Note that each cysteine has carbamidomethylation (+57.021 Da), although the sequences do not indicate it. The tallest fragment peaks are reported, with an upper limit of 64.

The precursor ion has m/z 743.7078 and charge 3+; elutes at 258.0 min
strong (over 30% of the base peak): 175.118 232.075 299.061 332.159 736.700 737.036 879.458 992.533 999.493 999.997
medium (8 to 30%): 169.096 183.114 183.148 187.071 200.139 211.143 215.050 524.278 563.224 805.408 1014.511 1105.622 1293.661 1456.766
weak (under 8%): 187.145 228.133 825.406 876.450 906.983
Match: ACPAYPIYGMLLNQLDYVK
Probability: 0.90
Modified residues: only the fixed ones; Molecular formula: C103H157N23O28S2; Theoretical neutral mass: 2228.1010 Da; Matched intensity: 39%; Organism: Pseudomonas putida
Marked peaks: 879.458 (y7) | 992.533 (y8) | 232.075 (b2) | 332.159 (internal PAY) | 524.278 (y4) | 1456.766 (y12) | 1105.622 (y9) | 563.224 (b5) | 906.983 (y15-17^2)

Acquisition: The specimen is from Pseudomonas putida KT2440. Experimental condition: strain: PaW85 (KT2440 isogenic); material: whole cells; genotype: rluA deletion; medium: M9 glucose + casamino acids; time: mid-log phase. Digestion: trypsin. Acquired on LTQ Orbitrap XL.